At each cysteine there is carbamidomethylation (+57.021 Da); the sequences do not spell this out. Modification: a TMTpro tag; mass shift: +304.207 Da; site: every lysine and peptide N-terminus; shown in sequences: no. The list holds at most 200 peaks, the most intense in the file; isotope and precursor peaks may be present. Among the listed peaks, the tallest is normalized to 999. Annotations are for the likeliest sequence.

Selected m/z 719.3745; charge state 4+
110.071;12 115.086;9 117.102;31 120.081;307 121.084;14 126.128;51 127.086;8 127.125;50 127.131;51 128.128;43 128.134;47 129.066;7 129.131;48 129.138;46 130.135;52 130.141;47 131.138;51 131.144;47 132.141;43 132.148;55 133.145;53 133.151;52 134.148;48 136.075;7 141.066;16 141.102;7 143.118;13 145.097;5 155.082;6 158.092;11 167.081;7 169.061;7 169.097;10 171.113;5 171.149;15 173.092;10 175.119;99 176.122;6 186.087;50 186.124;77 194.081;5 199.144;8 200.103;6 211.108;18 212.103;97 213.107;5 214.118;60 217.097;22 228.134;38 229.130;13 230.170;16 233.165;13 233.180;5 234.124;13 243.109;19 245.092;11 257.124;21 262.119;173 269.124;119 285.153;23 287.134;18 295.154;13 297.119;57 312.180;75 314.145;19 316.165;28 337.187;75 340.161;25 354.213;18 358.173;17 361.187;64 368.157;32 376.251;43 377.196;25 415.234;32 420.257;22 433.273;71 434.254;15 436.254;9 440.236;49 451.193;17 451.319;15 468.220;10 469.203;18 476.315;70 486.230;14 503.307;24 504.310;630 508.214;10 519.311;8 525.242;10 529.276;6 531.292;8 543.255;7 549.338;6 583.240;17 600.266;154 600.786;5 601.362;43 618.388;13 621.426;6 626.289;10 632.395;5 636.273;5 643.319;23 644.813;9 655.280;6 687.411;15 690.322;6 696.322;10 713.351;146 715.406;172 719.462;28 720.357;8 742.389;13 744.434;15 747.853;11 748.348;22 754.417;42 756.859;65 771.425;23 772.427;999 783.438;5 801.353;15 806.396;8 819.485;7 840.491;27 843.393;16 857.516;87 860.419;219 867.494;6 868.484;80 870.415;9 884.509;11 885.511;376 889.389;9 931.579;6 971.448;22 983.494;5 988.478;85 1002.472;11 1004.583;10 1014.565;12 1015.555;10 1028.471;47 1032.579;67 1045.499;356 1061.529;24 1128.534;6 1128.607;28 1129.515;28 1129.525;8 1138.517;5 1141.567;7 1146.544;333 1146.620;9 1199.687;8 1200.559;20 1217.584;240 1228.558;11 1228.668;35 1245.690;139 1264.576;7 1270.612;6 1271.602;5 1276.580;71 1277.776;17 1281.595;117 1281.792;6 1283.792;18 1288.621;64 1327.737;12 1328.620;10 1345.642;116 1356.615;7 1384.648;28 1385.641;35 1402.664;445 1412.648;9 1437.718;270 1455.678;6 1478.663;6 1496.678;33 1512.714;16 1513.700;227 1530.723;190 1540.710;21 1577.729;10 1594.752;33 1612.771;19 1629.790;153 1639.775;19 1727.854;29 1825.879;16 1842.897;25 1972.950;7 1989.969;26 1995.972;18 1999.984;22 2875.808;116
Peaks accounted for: b6 = 772.43, b3 = 504.31, y13 = 1402.66, b7 = 885.51, y8 = 1045.50, y9 = 1146.54, immonium F = 120.08, y10 = 1217.58, y14-NH3 = 1513.70, y6 = 860.42, y14 = 1530.72, internal FN = 262.12, b5 = 715.41, y4 = 600.27, y15 = 1629.79, y5 = 713.35, b10 = 1245.69, internal PNG = 269.12, y12 = 1345.64, y1 = 175.12, internal PN = 212.10, a7 = 857.52, y7 = 988.48, b7-NH3 = 868.48, internal NV-CO = 186.12, y2 = 312.18, b2 = 433.27, a3 = 476.32, b8 = 1032.58, y14-H2O++ = 756.86, internal FNV = 361.19, y11 = 1288.62, internal NV = 214.12, tag reporter = 132.15, tag reporter = 133.15, tag reporter = 130.14, tag reporter = 133.15, tag reporter = 131.14, tag reporter = 126.13, tag reporter = 127.13, tag reporter = 127.13, internal QG = 186.09, y3 = 440.24, tag reporter = 129.13, tag reporter = 134.15, tag reporter = 128.13, y8-NH3 = 1028.47, tag reporter = 131.14, tag reporter = 130.14, tag reporter = 129.14, b4 = 601.36, b1 = 376.25, tag reporter = 128.13, tag reporter = 132.14, b6-H2O = 754.42, internal VQ = 228.13, b10-NH3 = 1228.67, y13-NH3 = 1385.64, y9-NH3 = 1129.52, b9-H2O = 1128.61, y13-H2O = 1384.65, y18 = 1989.97, internal GAPN = 340.16, y17 = 1842.90, internal PNGLFN = 643.32, internal NGL = 285.15, y7-NH3 = 971.45, internal GGAA = 257.12, y10-NH3 = 1200.56, internal QGG = 243.11, y15-NH3 = 1612.77, internal QGGA = 314.15, internal TGQ = 287.13, internal ATGQ = 358.17, y4-NH3 = 583.24, y17-NH3 = 1825.88, y14-H2O = 1512.71, y6-NH3 = 843.39, internal VV-CO = 171.15, a6 = 744.43, a5 = 687.41, immonium F iso1 = 121.08, y7-NH3++ = 486.23, internal GL-CO = 143.12, internal FN-CO = 234.12, y2-NH3 = 295.15, b11-NH3 = 1327.74, b8-H2O = 1014.57, immonium H = 110.07, y1-NH3 = 158.09, a8 = 1004.58, y5-NH3 = 696.32, internal AT = 173.09, b8-NH3 = 1015.56, internal AP = 169.10, y12-NH3 = 1328.62, b9 = 1146.62, y11++ = 644.81, internal VV = 199.14, y15-H2O++ = 806.40, internal GA = 129.07, y18-NH3 = 1972.95, internal AP-CO = 141.10, y11-H2O = 1270.61, b7-H2O = 867.49, internal AT-H2O = 155.08, y9-H2O = 1128.53, internal GAA = 200.10, internal PNGLF = 529.28, y1 iso1 = 176.12, internal PN iso1 = 213.11, internal GL = 171.11, y10-NH3++ = 600.79, internal AT-CO = 145.10
Top hit: AGAPNGLFNVVQGGAATGQFLCQHR, probability 99%
Modified residues: only the fixed ones
Molecular formula: C119[13C]7H197N37[15N]2O36S
Theoretical neutral mass: 2873.4680 Da
Explained intensity: 83%
Bonds covered: 24 of 24
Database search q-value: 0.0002
Source protein: 4-trimethylaminobutyraldehyde dehydrogenase (Aldh9a1, Q9JLJ3)
Location: 199-223
Measured neutral mass: 2873.469 Da
Stretches of unproven order: none

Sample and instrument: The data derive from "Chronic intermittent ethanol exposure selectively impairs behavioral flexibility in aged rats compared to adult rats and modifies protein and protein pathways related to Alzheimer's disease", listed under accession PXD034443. Taxonomy: Rattus norvegicus. Experimental condition: material: hippocampus; time: young adult (8 weeks old at start); tmt mix: ethanol gavage and water gavage rats; fraction: 14. The protein sample was treated with trypsin for digestion. Instrument of acquisition: Q Exactive HF.